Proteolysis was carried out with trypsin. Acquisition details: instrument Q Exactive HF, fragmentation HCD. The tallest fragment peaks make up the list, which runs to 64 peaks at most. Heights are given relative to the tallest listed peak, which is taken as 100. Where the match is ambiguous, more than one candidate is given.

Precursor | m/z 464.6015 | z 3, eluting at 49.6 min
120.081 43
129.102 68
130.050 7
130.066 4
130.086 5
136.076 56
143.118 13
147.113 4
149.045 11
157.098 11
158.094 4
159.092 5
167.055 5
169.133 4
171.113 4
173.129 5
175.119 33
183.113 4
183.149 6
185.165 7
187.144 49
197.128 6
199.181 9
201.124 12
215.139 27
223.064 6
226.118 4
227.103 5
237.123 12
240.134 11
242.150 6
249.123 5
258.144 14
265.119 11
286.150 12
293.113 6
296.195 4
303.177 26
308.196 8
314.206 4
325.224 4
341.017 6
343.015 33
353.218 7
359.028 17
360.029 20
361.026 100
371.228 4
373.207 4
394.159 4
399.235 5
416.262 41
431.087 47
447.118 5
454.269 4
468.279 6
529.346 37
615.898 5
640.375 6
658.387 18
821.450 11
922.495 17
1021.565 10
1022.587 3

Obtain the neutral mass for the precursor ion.
The m/z less the proton mass (1.00728), all multiplied by 3, is 1390.783 Da.

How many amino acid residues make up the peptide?
Peptide length = 12 residues.

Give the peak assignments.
{"y1 +R": 175.119, "y2 +Q": 303.177, "y3 +L": 416.262, "y4 +L": 529.346, "y5 +E": 658.387, "y6 +Y": 821.450, "y7 +T": 922.495, "y8 +V": 1021.565, "b2 +GV": 157.098, "b3 +T": 258.144, "b4 +L": 371.228, "y1-NH3": 158.094, "y2-NH3": 286.150, "y3-NH3": 399.235, "y5-H2O": 640.375, "b3-H2O": 240.134, "b4-H2O": 353.218, "a2": 129.102, "VT-CO internal": 173.129, "VT-H2O internal": 183.113, "TL-CO internal": 187.144, "TL-H2O internal": 197.128, "VT internal": 201.124, "TL internal": 215.139, "TY-CO internal": 237.123, "LQ internal": 242.150, "TY internal": 265.119, "YE internal": 293.113, "VTL-H2O internal": 296.195, "VTL internal": 314.206, "TYE internal": 394.159, "imm Y": 136.076}

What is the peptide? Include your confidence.
GVTLVTYELLQR (99%)

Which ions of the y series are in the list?
y1, y2, y3, y4, y5, y6, y7 and y8.

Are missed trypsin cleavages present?
No site was missed.